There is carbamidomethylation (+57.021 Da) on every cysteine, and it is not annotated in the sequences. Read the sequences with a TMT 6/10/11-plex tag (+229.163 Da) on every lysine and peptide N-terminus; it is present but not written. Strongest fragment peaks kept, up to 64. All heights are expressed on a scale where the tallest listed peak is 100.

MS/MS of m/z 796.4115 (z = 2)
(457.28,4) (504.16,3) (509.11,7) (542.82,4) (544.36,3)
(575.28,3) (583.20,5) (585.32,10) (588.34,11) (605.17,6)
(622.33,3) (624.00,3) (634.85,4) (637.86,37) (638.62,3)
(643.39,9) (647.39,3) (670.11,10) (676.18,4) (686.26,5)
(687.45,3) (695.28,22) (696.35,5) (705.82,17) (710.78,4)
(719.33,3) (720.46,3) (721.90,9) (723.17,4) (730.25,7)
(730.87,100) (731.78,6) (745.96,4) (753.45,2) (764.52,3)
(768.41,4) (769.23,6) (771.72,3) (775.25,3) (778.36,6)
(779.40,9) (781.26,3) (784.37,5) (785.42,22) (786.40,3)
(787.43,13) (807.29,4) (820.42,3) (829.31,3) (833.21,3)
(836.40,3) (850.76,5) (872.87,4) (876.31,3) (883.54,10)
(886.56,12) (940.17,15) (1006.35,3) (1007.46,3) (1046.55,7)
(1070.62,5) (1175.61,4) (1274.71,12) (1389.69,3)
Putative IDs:
1) QVQSLTCEVDAL (99%)
Modified residues: only the fixed ones
Molecular formula: C64[13C]4H115N16[15N]O24S
Cleavages seen: 8 of 11
Protein's organism: Rattus norvegicus
Measured neutral mass: 1590.808 Da
Peptide ends: one end was not made by the enzyme
Fragment annotation:
(457.28,4) [b2] (504.16,3) [?] (509.11,7) [?] (542.82,4) [?] (544.36,3) [?]
(575.28,3) [?] (583.20,5) [?] (585.32,10) [b3] (588.34,11) [?] (605.17,6) [?]
(622.33,3) [?] (624.00,3) [?] (634.85,4) [?] (637.86,37) [?] (638.62,3) [?]
(643.39,9) [?] (647.39,3) [?] (670.11,10) [?] (676.18,4) [?] (686.26,5) [?]
(687.45,3) [?] (695.28,22) [?] (696.35,5) [?] (705.82,17) [?] (710.78,4) [?]
(719.33,3) [?] (720.46,3) [?] (721.90,9) [?] (723.17,4) [?] (730.25,7) [?]
(730.87,100) [?] (731.78,6) [?] (745.96,4) [?] (753.45,2) [?] (764.52,3) [?]
(768.41,4) [b5-NH3] (769.23,6) [?] (771.72,3) [?] (775.25,3) [?] (778.36,6) [?]
(779.40,9) [?] (781.26,3) [?] (784.37,5) [?] (785.42,22) [b5] (786.40,3) [b5 isotope]
(787.43,13) [precursor-H2O(2+)] (807.29,4) [y7] (820.42,3) [?] (829.31,3) [?] (833.21,3) [?]
(836.40,3) [?] (850.76,5) [?] (872.87,4) [?] (876.31,3) [?] (883.54,10) [?]
(886.56,12) [b6] (940.17,15) [?] (1006.35,3) [?] (1007.46,3) [?] (1046.55,7) [b7]
(1070.62,5) [?] (1175.61,4) [b8] (1274.71,12) [b9] (1389.69,3) [b10]

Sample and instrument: Source organism: Rattus norvegicus. The sample: strain: Han Wistar (RjHan:WI); time: 12 weeks on diet; diet: CDAA and CSAA animals mixed in one TMT plex. Digestion protease: trypsin. Peptides were fragmented with CID and the spectra were recorded on Orbitrap Fusion Lumos. Fragment tolerance: 0.5 m/z.